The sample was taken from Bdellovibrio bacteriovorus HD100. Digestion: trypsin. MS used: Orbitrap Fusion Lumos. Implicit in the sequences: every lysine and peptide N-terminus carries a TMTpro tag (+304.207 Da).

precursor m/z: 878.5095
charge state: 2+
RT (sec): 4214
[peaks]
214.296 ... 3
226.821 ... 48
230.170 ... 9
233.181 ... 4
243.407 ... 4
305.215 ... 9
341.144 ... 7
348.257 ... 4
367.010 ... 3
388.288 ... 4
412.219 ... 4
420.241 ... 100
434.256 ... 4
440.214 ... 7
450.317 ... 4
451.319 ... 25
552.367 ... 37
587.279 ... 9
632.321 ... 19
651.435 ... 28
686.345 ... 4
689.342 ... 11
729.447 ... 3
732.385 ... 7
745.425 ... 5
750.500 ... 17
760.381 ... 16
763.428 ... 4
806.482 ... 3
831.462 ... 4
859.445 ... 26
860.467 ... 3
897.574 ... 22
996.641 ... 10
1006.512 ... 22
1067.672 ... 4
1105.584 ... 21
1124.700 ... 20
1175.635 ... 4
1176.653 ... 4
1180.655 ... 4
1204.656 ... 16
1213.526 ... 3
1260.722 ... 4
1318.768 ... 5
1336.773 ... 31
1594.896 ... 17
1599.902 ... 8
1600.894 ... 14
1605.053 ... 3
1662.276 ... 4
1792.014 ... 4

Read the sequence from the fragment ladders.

Precursor neutral mass is 1755.004 Da (m/z 878.5095, charge state 2+).

y series from the C-terminal end, starting value H2O + H+ (19.018):
y1 451.319: +432.301 = K(+304.21)
y2 552.367: +101.048 = T
y3 651.435: +99.068 = V
y4 750.500: +99.065 = V
y5 897.574: +147.074 = F
y6 996.641: +99.067 = V
y7 1067.672: +71.031 = A
y8 1124.700: +57.028 = G
y10 1336.773: +212.073 = a gap that fits D + P (order open)
Beyond the last y ion, up to the whole peptide (MH+): 419.24 = D with the terminal +304.21

b fragments, read from the N-terminus, starting with one proton (1.007):
b1 420.241: +419.234 = D with the terminal +304.21
b3 632.321: +212.080 = a gap that fits D + P (order open)
b4 689.342: +57.021 = G
b5 760.381: +71.039 = A
b6 859.445: +99.064 = V
b7 1006.512: +147.067 = F
b8 1105.584: +99.072 = V
b9 1204.656: +99.072 = V
Spacing between the final b ion and MH+ minus water: 533.35 = a gap that fits K(+304.21) + T (order open)

Combined: D<212.080>GAVFVVTK. These steps give only the mass of each gap.

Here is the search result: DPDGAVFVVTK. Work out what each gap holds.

- PD: calculated 212.080, observed 212.080
Calculated mass 1755.006 Da; observed 1755.004 Da.

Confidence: almost certain, 99%
Fragment annotation: 305.215 (whole tag), 341.144 (int(PDGA)), 420.241 (b1), 440.214 (int(PDGAV)), 451.319 (y1), 552.367 (y2), 587.279 (int(PDGAVF)), 632.321 (b3), 651.435 (y3), 689.342 (b4), 732.385 (a5), 750.500 (y4), 760.381 (b5), 859.445 (b6), 897.574 (y5), 996.641 (y6), 1006.512 (b7), 1067.672 (y7), 1105.584 (b8), 1124.700 (y8), 1176.653 (a9), 1204.656 (b9), 1318.768 (y10-H2O), 1336.773 (y10)